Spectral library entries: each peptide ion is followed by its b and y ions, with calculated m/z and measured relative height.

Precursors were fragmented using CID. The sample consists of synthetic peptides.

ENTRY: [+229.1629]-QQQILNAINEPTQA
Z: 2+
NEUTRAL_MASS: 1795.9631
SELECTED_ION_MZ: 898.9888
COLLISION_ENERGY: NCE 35
416.214|0.65[y4]  545.257|0.12[y5]  614.346|0.12[b3]  659.299|0.35[y6]  727.430|0.18[b4]  772.384|0.29[y7]
840.514|0.47[b5]  843.421|0.24[y8]  954.557|0.24[b6]  957.464|0.12[y9]  1025.594|0.29[b7]  1138.678|1.00[b8]
1252.721|0.24[b9]  1381.764|1.00[b10]
//

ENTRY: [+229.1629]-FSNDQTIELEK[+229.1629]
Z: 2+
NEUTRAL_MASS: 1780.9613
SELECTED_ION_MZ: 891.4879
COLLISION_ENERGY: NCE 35
376.276|0.28[y1]  377.239|0.16[b1]  464.271|0.06[b2]  481.292|0.01[y6(2+)]  505.318|0.16[y2]  578.314|0.08[b3]
618.402|0.33[y3]  693.341|1.00[b4]  747.445|0.28[y4]  821.399|0.13[b5]  860.529|0.16[y5]  922.447|0.14[b6]
961.577|0.14[y6]  1035.531|0.16[b7]  1089.635|0.51[y7]  1164.573|0.27[b8]  1204.662|0.08[y8]  1277.657|0.12[b9]
1318.705|0.06[y9]  1405.737|0.18[y10]  1406.700|0.34[b10]
//

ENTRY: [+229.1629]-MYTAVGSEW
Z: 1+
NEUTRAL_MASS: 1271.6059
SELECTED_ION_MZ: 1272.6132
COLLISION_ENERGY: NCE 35
361.211|0.04[b1]  524.274|0.22[b2]  577.262|0.01[y5]  625.322|0.39[b3]  696.359|0.75[b4]  795.427|0.89[b5]
852.449|0.40[b6]  912.410|0.02[y8]  939.481|0.38[b7]  1068.523|1.00[b8]
//

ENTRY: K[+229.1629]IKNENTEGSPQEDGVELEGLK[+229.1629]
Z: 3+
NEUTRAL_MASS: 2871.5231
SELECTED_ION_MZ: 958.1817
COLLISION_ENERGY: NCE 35
376.276|0.15[y1]  459.279|0.02[y6(2+)]  471.349|0.02[b2]  489.360|0.07[y2]  529.314|0.05[b7(2+)]  546.381|0.20[y3]
593.835|0.07[b8(2+)]  594.837|0.02[y9(2+)]  622.346|0.06[b9(2+)]  659.359|0.01[y10(2+)]  665.862|0.17[b10(2+)]  675.424|0.16[y4]
713.487|0.03[b4]  714.388|0.04[b11(2+)]  723.388|0.06[y11(2+)]  771.914|0.19[y12(2+)]  778.418|0.11[b12(2+)]  788.508|0.16[y5]
815.430|0.06[y13(2+)]  842.530|0.55[b5]  843.941|0.56[y14(2+)]  900.452|1.00[b14(2+)]  917.551|0.30[y6]  928.963|0.11[b15(2+)]
978.497|0.13[b16(2+)]  1016.008|0.05[y17(2+)]  1016.619|0.04[y7]  1043.019|0.25[b17(2+)]  1057.620|0.06[b7]  1073.640|0.28[y8]
1099.561|0.13[b18(2+)]  1137.550|0.05[y19(2+)]  1164.082|0.20[b19(2+)]  1186.663|0.05[b8]  1188.667|0.13[y9]  1192.593|0.35[b20(2+)]
1201.598|0.02[y20(2+)]  1243.684|0.04[b9]  1249.135|0.07[b21(2+)]  1258.140|0.04[y21(2+)]  1317.710|0.06[y10]  1330.716|0.16[b10]
1542.821|0.03[y12]  1555.828|0.02[b12]  1684.870|0.03[b13]  1686.875|0.05[y14]
//

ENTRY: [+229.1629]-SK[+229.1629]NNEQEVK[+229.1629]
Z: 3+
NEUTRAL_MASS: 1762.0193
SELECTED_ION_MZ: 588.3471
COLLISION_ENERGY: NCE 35
317.202|0.02[b1]  337.734|0.10[b2(2+)]  376.276|0.44[y1]  394.755|0.21[b3(2+)]  431.248|0.03[y5(2+)]  451.777|0.32[b4(2+)]
475.344|0.50[y2]  488.269|0.15[y6(2+)]  516.298|0.73[b5(2+)]  545.291|0.10[y7(2+)]  580.327|1.00[b6(2+)]  604.387|0.21[y3]
644.849|0.56[b7(2+)]  674.460|0.05[b2]  694.383|0.25[b8(2+)]  723.919|0.14[y8(2+)]  732.445|0.27[y4]  788.503|0.06[b3]
861.488|0.07[y5]  902.546|0.06[b4]  975.531|0.07[y6]  1031.589|0.07[b5]  1089.574|0.02[y7]  1159.647|0.02[b6]
1288.690|0.01[b7]  1387.758|0.01[b8]
//

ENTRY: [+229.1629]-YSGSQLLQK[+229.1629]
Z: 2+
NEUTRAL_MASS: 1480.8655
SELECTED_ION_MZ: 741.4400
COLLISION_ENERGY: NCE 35
365.755|0.24[y4(2+)]  376.276|0.66[y1]  393.234|0.49[b1]  473.300|0.01[y6(2+)]  480.266|0.30[b2]  504.334|0.68[y2]
537.287|0.19[b3]  617.418|0.75[y3]  624.319|0.25[b4]  730.502|0.24[y4]  752.378|0.65[b5]  858.561|0.19[y5]
865.462|0.81[b6]  945.593|0.21[y6]  978.546|0.75[b7]  1002.615|0.48[y7]  1089.646|1.00[y8]  1106.604|0.58[b8]
//

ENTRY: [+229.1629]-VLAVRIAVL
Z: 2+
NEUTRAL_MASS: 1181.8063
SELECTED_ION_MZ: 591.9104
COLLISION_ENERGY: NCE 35
231.170|0.07[y2]  302.207|0.03[y3]  329.239|0.45[b1]  371.253|0.05[y7(2+)]  384.768|0.55[b5(2+)]  427.795|0.05[y8(2+)]
441.310|0.13[b6(2+)]  442.323|0.24[b2]  476.829|0.79[b7(2+)]  513.360|0.48[b3]  526.363|0.83[b8(2+)]  571.393|0.09[y5]
612.428|0.20[b4]  670.461|0.14[y6]  741.498|0.41[y7]  768.529|0.02[b5]  854.582|1.00[y8]  881.613|0.01[b6]
952.651|0.08[b7]  1051.719|0.03[b8]
//